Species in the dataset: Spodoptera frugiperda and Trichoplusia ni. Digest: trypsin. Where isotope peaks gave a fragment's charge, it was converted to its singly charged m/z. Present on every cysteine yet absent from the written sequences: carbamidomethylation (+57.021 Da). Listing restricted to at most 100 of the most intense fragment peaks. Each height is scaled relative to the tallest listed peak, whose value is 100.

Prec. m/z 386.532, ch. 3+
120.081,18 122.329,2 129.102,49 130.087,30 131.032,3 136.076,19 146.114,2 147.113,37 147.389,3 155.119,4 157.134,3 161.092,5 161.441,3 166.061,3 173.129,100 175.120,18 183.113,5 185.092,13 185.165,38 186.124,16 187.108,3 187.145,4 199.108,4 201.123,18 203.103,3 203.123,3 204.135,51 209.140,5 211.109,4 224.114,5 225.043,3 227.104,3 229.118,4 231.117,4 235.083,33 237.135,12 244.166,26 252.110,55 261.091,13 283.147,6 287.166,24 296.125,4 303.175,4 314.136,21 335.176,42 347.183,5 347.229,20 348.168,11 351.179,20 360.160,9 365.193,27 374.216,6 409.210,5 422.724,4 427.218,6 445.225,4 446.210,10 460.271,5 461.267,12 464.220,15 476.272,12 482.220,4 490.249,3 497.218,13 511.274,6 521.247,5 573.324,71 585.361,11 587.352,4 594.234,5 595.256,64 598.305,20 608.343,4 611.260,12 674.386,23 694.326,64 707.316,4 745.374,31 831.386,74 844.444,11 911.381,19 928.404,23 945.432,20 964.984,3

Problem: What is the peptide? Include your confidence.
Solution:
* VINHVMEMGK | confident

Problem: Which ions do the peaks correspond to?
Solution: [(129.102, "y1-H2O"), (130.087, "y1-NH3"), (147.113, "y1"), (185.165, "a2"), (186.124, "y2-H2O"), (187.108, "y2-NH3"), (204.135, "y2"), (335.176, "y3"), (351.179, "int NHV"), (360.160, "int VME"), (365.193, "int INH"), (446.210, "y4-H2O"), (464.220, "y4"), (482.220, "int NHVM"), (497.218, "int HVME"), (521.247, "y9-NH3^2"), (595.256, "y5"), (694.326, "y6"), (831.386, "y7"), (928.404, "y8-NH3"), (945.432, "y8")]

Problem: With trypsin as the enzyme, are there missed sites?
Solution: No missed cleavages.